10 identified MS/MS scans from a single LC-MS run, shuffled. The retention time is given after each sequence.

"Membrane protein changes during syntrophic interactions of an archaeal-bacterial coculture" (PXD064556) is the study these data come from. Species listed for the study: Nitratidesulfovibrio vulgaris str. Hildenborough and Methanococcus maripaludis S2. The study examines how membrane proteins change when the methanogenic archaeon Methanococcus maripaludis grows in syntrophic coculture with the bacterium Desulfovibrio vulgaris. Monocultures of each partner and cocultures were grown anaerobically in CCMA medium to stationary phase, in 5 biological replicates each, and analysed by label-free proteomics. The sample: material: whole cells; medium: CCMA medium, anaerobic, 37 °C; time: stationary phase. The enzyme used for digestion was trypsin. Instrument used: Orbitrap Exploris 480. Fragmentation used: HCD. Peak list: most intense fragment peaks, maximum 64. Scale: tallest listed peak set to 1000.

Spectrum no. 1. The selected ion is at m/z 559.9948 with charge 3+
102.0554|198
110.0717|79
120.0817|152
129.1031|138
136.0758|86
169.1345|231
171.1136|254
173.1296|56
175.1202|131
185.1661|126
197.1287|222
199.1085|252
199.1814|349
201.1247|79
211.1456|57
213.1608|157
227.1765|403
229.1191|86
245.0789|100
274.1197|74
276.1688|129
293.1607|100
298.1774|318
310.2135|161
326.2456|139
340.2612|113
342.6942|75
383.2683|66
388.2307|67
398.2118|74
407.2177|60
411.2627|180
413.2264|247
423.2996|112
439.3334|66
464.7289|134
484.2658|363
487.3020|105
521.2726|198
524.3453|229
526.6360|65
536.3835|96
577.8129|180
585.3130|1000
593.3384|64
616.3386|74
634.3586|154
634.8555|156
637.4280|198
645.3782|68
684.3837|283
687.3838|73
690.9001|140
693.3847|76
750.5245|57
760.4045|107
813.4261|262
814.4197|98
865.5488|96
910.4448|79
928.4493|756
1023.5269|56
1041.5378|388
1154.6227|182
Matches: {"TPVILLIDEVTAHTR": 0.99}
Annotation: 102.0554 [immonium E]; 110.0717 [immonium H]; 169.1345 [internal-PV-CO]; 171.1136 [a2]; 173.1296 [internal-VT-CO]; 175.1202 [y1]; 185.1661 [internal-VI-CO]; 197.1287 [internal-PV]; 199.1085 [b2]; 199.1814 [internal-IL-CO]; 201.1247 [internal-VT]; 213.1608 [internal-VI]; 227.1765 [internal-IL]; 229.1191 [internal-ID]; 245.0789 [internal-DE]; 276.1688 [y2]; 293.1607 [y5^2]; 298.1774 [b3]; 310.2135 [internal-PVI]; 326.2456 [internal-VIL]; 340.2612 [internal-ILL]; 342.6942 [y6^2]; 383.2683 [a4]; 398.2118 [y7-H2O^2]; 407.2177 [y7^2]; 411.2627 [b4]; 413.2264 [y3]; 423.2996 [internal-PVIL]; 439.3334 [internal-VILL]; 464.7289 [y8^2]; 484.2658 [y4]; 521.2726 [y9^2]; 524.3453 [b5]; 536.3835 [internal-PVILL]; 577.8129 [y10^2]; 585.3130 [y5]; 634.3586 [y11^2]; 634.8555 [y11^2 13C]; 637.4280 [b6]; 684.3837 [y6]; 690.9001 [y12^2]; 750.5245 [b7]; 813.4261 [y7]; 865.5488 [b8]; 910.4448 [y8-H2O]; 928.4493 [y8]; 1023.5269 [y9-H2O]; 1041.5378 [y9]; 1154.6227 [y10]
Elution time: 43.0 minutes

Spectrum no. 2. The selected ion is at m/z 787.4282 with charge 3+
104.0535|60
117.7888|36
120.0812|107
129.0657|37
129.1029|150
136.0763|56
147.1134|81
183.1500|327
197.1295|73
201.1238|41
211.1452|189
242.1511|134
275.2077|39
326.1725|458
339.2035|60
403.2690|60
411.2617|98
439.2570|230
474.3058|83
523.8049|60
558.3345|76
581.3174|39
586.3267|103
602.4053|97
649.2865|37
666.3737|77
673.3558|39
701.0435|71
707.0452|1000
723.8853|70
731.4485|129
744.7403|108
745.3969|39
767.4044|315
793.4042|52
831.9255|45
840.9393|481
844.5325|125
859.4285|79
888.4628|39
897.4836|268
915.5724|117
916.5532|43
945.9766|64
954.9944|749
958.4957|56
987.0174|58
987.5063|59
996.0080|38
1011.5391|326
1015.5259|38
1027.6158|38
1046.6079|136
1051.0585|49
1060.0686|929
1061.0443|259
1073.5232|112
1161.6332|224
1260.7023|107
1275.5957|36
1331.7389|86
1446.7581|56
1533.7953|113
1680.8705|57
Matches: {"GALPLDLFSDAVDMALEKAGAKK": 0.99}
Annotation: 104.0535 [immonium M]; 120.0812 [immonium F]; 129.0657 [b2]; 129.1029 [y1-H2O]; 147.1134 [y1]; 183.1500 [internal-LP-CO]; 211.1452 [internal-LP]; 242.1511 [b3]; 275.2077 [y2]; 326.1725 [internal-PLD]; 339.2035 [b4]; 403.2690 [y4]; 439.2570 [internal-LPLD]; 474.3058 [y5]; 523.8049 [y10^2]; 581.3174 [y11^2]; 586.3267 [internal-PLDLF]; 602.4053 [y6]; 666.3737 [y13^2]; 673.3558 [internal-PLDLFS]; 707.0452 [y20^3]; 723.8853 [y14^2]; 731.4485 [y7]; 744.7403 [y21^3]; 767.4044 [y15^2]; 831.9255 [y16-H2O^2]; 840.9393 [y16^2]; 844.5325 [y8]; 888.4628 [y17-H2O^2]; 897.4836 [y17^2]; 915.5724 [y9]; 945.9766 [y18-H2O^2]; 954.9944 [y18^2]; 1011.5391 [y19^2]; 1046.6079 [y10]; 1051.0585 [y20-H2O^2]; 1060.0686 [y20^2]; 1161.6332 [y11]; 1260.7023 [y12]; 1331.7389 [y13]; 1446.7581 [y14]; 1533.7953 [y15]; 1680.8705 [y16]
Elution time: 52.0 minutes

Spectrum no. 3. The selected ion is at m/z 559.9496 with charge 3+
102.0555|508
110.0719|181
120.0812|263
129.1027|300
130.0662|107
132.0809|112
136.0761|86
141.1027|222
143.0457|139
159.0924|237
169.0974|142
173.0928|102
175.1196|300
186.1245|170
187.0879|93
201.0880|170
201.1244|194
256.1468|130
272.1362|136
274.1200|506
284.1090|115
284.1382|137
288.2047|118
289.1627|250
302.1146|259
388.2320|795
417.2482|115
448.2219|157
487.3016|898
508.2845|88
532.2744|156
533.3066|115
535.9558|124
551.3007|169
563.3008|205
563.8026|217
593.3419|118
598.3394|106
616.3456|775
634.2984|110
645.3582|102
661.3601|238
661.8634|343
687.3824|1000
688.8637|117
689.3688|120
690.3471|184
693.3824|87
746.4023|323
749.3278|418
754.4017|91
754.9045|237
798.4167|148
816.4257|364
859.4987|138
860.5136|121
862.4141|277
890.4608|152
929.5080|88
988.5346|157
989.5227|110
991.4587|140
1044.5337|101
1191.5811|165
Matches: {"DWGKFDIEAEVVNR": 0.99}
Annotation: 102.0555 [immonium E]; 120.0812 [immonium F]; 159.0924 [immonium W]; 173.0928 [internal-EA-CO]; 175.1196 [y1]; 186.1245 [internal-GK]; 201.0880 [internal-EA]; 272.1362 [y2-NH3]; 274.1200 [a2]; 289.1627 [y2]; 302.1146 [b2]; 388.2320 [y3]; 448.2219 [internal-GKFD]; 487.3016 [y4]; 598.3394 [y5-H2O]; 616.3456 [y5]; 634.2984 [b5]; 687.3824 [y6]; 688.8637 [y12^2]; 689.3688 [y12^2 13C]; 749.3278 [b6]; 798.4167 [y7-H2O]; 816.4257 [y7]; 862.4141 [b7]; 929.5080 [y8]; 991.4587 [b8]; 1044.5337 [y9]
Elution time: 33.8 minutes

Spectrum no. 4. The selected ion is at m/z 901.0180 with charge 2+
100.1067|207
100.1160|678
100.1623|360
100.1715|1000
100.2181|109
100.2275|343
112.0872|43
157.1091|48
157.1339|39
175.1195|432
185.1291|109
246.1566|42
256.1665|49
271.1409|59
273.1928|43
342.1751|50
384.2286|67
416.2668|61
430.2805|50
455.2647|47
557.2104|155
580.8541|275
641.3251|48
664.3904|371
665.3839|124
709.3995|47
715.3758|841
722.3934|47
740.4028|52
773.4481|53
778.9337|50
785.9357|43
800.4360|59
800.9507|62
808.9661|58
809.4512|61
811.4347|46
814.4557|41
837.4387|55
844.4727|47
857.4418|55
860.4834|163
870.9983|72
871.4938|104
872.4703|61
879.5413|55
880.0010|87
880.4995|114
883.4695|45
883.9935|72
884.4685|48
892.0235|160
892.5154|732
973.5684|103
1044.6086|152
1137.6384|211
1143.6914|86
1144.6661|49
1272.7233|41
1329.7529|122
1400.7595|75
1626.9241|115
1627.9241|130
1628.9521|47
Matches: {"IAAQAGEVALGRPHALAR": 0.99}
Annotation: 112.0872 [immonium R-NH3]; 157.1091 [y1-H2O]; 157.1339 [a2]; 175.1195 [y1]; 185.1291 [b2]; 246.1566 [y2]; 256.1665 [b3]; 271.1409 [internal-AAQ]; 384.2286 [b4]; 430.2805 [y4]; 455.2647 [b5]; 580.8541 [y11^2]; 641.3251 [b7]; 664.3904 [y6]; 665.3839 [y13-NH3^2]; 709.3995 [y14^2]; 722.3934 [b8-H2O]; 740.4028 [b8]; 773.4481 [y15^2]; 800.4360 [y16-NH3^2]; 808.9661 [y16^2]; 811.4347 [b9]; 844.4727 [y17^2]; 860.4834 [y8-NH3]; 892.0235 [prec-H2O^2]; 892.5154 [prec-NH3^2]; 973.5684 [y9-NH3]; 1044.6086 [y10-NH3]; 1137.6384 [b12]; 1143.6914 [y11-NH3]; 1272.7233 [y12-NH3]; 1329.7529 [y13-NH3]; 1400.7595 [y14-NH3]; 1626.9241 [b17]; 1627.9241 [b17 13C]
Elution time: 16.8 minutes

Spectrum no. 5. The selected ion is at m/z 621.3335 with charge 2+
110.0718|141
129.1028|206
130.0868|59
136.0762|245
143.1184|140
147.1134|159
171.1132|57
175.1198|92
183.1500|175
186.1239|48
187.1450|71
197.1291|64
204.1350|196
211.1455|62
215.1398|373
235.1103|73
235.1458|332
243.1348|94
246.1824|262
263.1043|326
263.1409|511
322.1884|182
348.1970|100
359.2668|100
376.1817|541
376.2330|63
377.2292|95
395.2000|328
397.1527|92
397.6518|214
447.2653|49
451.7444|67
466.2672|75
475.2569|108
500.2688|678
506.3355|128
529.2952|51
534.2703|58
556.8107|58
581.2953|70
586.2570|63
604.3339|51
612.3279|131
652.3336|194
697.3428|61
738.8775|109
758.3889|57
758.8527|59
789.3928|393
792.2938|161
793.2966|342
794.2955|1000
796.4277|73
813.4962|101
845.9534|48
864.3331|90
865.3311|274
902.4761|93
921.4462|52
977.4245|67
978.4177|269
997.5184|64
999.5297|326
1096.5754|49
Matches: {"ELPIHADYVGK": 0.99}
Annotation: 110.0718 [immonium H]; 129.1028 [y1-H2O]; 130.0868 [y1-NH3]; 136.0762 [immonium Y]; 147.1134 [y1]; 186.1239 [y2-H2O]; 204.1350 [y2]; 215.1398 [a2]; 243.1348 [b2]; 322.1884 [internal-IHA]; 395.2000 [y7^2]; 451.7444 [y8^2]; 466.2672 [y4]; 500.2688 [y9^2]; 534.2703 [internal-PIHAD]; 556.8107 [y10^2]; 581.2953 [y5]; 612.3279 [prec-H2O^2]; 652.3336 [y6]; 758.3889 [b7-H2O]; 789.3928 [y7]; 902.4761 [y8]; 921.4462 [b8-H2O]; 999.5297 [y9]
Elution time: 20.2 minutes

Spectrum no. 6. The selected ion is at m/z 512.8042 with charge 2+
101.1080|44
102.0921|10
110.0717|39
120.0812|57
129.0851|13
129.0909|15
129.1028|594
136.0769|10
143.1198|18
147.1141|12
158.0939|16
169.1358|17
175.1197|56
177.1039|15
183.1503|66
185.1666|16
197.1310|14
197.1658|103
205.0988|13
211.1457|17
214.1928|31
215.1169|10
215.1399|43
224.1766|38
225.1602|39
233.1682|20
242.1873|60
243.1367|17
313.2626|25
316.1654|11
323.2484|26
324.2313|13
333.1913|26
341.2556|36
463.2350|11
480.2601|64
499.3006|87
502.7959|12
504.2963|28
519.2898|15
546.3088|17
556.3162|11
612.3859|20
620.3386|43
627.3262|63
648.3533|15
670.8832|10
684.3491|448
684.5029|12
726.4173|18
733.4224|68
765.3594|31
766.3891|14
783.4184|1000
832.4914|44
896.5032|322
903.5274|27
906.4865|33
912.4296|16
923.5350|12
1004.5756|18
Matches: {"KIVGFFTGR": 0.99}
Annotation: 101.1080 [a1]; 120.0812 [immonium F]; 158.0939 [y1-NH3]; 175.1197 [y1]; 177.1039 [internal-GF-CO]; 205.0988 [internal-GF]; 214.1928 [a2]; 215.1169 [y2-NH3]; 224.1766 [b2-H2O]; 225.1602 [b2-NH3]; 242.1873 [b2]; 313.2626 [a3]; 316.1654 [y3-NH3]; 323.2484 [b3-H2O]; 324.2313 [b3-NH3]; 333.1913 [y3]; 341.2556 [b3]; 463.2350 [y4-NH3]; 480.2601 [y4]; 627.3262 [y5]; 684.3491 [y6]; 766.3891 [y7-NH3]; 783.4184 [y7]; 896.5032 [y8]
Apparently also in the isolation window: LEGFSTAVITTKDR [z=3] - 243.1367 [b2]; 519.2898 [y4]; 620.3386 [y5]; 733.4224 [y6]; 832.4914 [y7]; 903.5274 [y8]; 1004.5756 [y9]
Elution time: 24.0 minutes

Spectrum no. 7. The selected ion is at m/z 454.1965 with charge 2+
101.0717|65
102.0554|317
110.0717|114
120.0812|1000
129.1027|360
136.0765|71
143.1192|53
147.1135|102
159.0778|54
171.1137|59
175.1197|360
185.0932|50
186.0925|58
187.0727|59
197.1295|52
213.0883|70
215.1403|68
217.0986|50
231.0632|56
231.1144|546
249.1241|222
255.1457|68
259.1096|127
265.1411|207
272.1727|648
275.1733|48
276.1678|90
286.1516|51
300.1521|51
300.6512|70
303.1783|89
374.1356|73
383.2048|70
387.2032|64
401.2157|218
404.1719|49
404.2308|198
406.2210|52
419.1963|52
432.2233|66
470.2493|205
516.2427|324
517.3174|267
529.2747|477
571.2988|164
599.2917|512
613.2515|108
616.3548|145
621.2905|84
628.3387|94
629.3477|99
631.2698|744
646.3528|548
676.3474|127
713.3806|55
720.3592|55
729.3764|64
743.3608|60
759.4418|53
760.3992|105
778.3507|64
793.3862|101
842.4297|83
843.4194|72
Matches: {"EFDDEPR": 0.99}
Annotation: 102.0554 [a1]; 120.0812 [immonium F]; 175.1197 [y1]; 231.0632 [internal-DD]; 249.1241 [a2]; 255.1457 [y2-NH3]; 259.1096 [b2-H2O]; 272.1727 [y2]; 374.1356 [b3-H2O]; 383.2048 [y3-H2O]; 401.2157 [y3]; 516.2427 [y4]; 631.2698 [y5]
Apparently also in the isolation window: ARQNEIEIQTR [z=3] - 276.1678 [y2]; 470.2493 [b4]; 599.2917 [b5]; 646.3528 [y5]; 759.4418 [y6]
Elution time: 12.0 minutes

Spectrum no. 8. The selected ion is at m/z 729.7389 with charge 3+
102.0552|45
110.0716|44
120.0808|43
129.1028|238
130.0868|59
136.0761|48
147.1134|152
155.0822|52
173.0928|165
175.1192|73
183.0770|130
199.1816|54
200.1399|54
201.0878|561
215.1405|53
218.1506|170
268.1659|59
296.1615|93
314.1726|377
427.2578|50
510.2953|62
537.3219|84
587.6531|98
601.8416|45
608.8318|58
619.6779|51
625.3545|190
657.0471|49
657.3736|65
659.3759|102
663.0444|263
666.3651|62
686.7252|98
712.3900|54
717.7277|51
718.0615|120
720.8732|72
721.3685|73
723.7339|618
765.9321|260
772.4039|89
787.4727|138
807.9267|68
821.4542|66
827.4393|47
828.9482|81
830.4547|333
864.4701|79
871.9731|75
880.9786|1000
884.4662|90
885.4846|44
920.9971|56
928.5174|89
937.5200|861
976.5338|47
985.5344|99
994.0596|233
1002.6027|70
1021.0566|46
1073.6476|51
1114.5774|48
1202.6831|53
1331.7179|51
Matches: {"EAILTEAKEEASKKEQAIAK": 0.99}
Annotation: 102.0552 [a1]; 129.1028 [y1-H2O]; 130.0868 [y1-NH3]; 147.1134 [y1]; 173.0928 [a2]; 183.0770 [b2-H2O]; 200.1399 [y2-H2O]; 201.0878 [b2]; 215.1405 [internal-LT]; 218.1506 [y2]; 296.1615 [b3-H2O]; 314.1726 [b3]; 427.2578 [b4]; 510.2953 [b5-H2O]; 537.3219 [y10^2]; 601.8416 [y11^2]; 659.3759 [y6]; 663.0444 [y18^3]; 666.3651 [y12^2]; 686.7252 [y19^3]; 723.7339 [prec-H2O^3]; 765.9321 [y14^2]; 787.4727 [y7]; 821.4542 [y15-H2O^2]; 830.4547 [y15^2]; 871.9731 [y16-H2O^2]; 880.9786 [y16^2]; 884.4662 [b16-H2O^2]; 928.5174 [y17-H2O^2]; 937.5200 [y17^2]; 976.5338 [b18-H2O^2]; 985.5344 [b9]; 994.0596 [y18^2]; 1002.6027 [y9]; 1021.0566 [b19^2]; 1073.6476 [y10]; 1114.5774 [b10]; 1202.6831 [y11]; 1331.7179 [y12]
Elution time: 22.2 minutes

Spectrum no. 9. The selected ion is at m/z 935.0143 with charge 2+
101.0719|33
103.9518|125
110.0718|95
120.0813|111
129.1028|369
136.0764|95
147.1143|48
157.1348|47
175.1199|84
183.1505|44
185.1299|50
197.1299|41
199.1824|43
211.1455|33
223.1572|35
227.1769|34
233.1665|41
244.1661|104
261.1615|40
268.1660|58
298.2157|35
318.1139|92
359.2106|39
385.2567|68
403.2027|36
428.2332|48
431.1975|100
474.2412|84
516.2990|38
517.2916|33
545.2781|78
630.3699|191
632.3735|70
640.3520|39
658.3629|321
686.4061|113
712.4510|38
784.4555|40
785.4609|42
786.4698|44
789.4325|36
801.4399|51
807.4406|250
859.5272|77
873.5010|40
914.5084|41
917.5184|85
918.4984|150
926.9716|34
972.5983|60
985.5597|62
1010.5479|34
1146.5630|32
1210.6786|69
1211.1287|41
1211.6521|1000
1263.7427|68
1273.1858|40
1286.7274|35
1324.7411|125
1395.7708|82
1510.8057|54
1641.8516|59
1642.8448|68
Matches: {"KVMDALPEAIDAVMPLR": 0.90}
Annotation: 157.1348 [internal-AL-CO]; 175.1199 [y1]; 185.1299 [internal-AL]; 211.1455 [b2-NH3]; 318.1139 [internal-MDA]; 359.2106 [b3]; 385.2567 [y3]; 431.1975 [internal-MDAL]; 474.2412 [b4]; 516.2990 [y4]; 545.2781 [b5]; 630.3699 [a6]; 640.3520 [b6-H2O]; 658.3629 [b6]; 686.4061 [y6]; 801.4399 [y7]; 914.5084 [y8]; 985.5597 [y9]; 1211.6521 [y11]; 1324.7411 [y12]; 1395.7708 [y13]; 1510.8057 [y14]; 1641.8516 [y15]; 1642.8448 [y15 13C]
Elution time: 39.9 minutes

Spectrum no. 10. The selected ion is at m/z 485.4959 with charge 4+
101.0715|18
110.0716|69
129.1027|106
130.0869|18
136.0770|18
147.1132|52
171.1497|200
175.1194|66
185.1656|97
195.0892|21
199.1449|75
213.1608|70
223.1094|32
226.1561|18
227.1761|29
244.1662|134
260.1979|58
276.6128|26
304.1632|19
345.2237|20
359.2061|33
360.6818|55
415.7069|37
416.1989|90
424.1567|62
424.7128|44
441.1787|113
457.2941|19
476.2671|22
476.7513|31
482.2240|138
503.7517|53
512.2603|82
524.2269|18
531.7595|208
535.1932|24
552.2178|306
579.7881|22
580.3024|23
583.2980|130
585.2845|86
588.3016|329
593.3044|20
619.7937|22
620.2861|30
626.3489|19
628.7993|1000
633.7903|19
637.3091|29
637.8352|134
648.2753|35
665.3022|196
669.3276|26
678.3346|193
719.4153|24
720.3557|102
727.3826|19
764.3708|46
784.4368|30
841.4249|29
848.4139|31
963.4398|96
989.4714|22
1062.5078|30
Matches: {"HGNDQLVLVDQHAAHER": 0.99}
Annotation: 101.0715 [immonium Q]; 110.0716 [immonium H]; 175.1194 [y1]; 185.1656 [internal-LV-CO]; 195.0892 [b2]; 213.1608 [internal-LV]; 276.6128 [b5^2]; 304.1632 [y2]; 360.6818 [y6^2]; 415.7069 [y7-H2O^2]; 416.1989 [y7-NH3^2]; 424.1567 [b4]; 424.7128 [y7^2]; 482.2240 [y8^2]; 512.2603 [y4]; 524.2269 [a5]; 531.7595 [y9^2]; 535.1932 [b5-NH3]; 552.2178 [b5]; 579.7881 [y10-NH3^2]; 583.2980 [y5]; 588.3016 [y10^2]; 637.3091 [a6]; 637.8352 [y11^2]; 648.2753 [b6-NH3]; 665.3022 [b6]; 720.3557 [y6]; 764.3708 [b7]; 848.4139 [y7]; 963.4398 [y8]; 1062.5078 [y9]
Elution time: 13.0 minutes